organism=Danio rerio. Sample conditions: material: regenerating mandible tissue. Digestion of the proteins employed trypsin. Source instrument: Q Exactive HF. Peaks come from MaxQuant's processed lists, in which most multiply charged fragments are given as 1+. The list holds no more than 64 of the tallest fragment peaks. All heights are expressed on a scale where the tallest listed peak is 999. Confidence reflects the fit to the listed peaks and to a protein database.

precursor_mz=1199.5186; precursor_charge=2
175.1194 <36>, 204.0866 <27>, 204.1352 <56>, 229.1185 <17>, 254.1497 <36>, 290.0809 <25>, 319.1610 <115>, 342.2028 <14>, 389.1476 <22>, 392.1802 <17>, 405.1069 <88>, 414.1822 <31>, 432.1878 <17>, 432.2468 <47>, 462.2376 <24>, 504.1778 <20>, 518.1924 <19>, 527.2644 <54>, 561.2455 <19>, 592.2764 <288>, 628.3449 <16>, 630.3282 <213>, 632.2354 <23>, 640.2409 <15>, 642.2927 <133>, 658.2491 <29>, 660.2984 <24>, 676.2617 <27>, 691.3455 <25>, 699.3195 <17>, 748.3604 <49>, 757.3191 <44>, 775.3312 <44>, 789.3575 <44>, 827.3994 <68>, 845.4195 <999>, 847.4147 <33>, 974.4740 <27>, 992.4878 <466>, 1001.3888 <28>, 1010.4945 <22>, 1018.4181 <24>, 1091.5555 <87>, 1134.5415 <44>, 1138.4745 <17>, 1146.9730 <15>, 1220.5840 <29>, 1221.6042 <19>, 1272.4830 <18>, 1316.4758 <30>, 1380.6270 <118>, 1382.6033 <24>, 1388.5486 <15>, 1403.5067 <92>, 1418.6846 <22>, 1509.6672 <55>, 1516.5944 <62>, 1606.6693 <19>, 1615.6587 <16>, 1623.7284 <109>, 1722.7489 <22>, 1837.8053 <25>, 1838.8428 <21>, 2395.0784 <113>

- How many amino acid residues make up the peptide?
  It contains 21 residues.

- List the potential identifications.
  GTIC[+57.0215]EDVNEC[+57.0215]EVFPGVC[+57.0215]IN[+0.9840]GK - 99%

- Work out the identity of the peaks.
  y2 (204.1352), int(EV) (229.1185), b3-H2O (254.1497), int(C[+57.0215]E) (290.0809), y3 (319.1610), int(C[+57.0215]EV) (389.1476), int(C[+57.0215]ED) (405.1069), b4-H2O (414.1822), b4 (432.1878), y4 (432.2468), int(C[+57.0215]EDV) (504.1778), int(IC[+57.0215]ED) (518.1924), int(PGVC[+57.0215]I) (527.2644), y5 (592.2764), int(PGVC[+57.0215]IN[+0.9840]) (642.2927), b6-H2O (658.2491), b6 (676.2617), y6 (691.3455), y7 (748.3604), b7-H2O (757.3191), b7 (775.3312), y8 (845.4195), y9 (992.4878), b9-NH3 (1001.3888), b9 (1018.4181), y10 (1091.5555), y11 (1220.5840), y12 (1380.6270), b12-H2O (1388.5486), y13 (1509.6672), y14-NH3 (1606.6693), y14 (1623.7284), y16 (1837.8053)

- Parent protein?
  Fibrillin-1 (fbn1, A0AC58HW06), residues 946 to 966.